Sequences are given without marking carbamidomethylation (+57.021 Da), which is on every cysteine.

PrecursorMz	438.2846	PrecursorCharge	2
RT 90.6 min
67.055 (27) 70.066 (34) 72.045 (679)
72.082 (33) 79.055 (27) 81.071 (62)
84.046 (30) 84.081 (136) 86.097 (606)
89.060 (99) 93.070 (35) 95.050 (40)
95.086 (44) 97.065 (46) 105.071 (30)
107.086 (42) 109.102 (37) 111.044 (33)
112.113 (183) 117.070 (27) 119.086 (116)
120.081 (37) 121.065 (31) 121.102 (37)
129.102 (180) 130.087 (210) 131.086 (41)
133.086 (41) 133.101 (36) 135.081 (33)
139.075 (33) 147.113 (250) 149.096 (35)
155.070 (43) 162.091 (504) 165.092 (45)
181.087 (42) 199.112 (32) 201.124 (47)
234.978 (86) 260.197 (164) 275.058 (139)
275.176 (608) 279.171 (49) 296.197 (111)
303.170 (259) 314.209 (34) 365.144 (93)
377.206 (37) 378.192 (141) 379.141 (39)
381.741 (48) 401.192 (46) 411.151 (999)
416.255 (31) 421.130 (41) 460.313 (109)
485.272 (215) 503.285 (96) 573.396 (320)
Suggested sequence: [+26.0157]-IYISLLK - 90%
PTMs: an acetaldehyde adduct on the N-terminus
Theoretical neutral mass: 874.5528 Da
Matched intensity: 46%
Backbone bonds with an ion: 5 of 6
Observed mass: 874.555 Da
Order not shown by the fragments: I1-Y2
What each peak is:
84.081	immonium K-NH3
86.097	immonium L/I
112.113	a1
129.102	y1-H2O
130.087	y1-NH3
147.113	y1
260.197	y2
275.176	a2
296.197	int(ISL-H2O)
303.170	b2
314.209	int(ISL)
416.255	b3
460.313	y4
485.272	b4-H2O
503.285	b4
573.396	y5

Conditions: The study covers Homo sapiens and Mus musculus. The proteins underwent trypsin digestion. The spectra come from Q Exactive, and fragmentation was by HCD.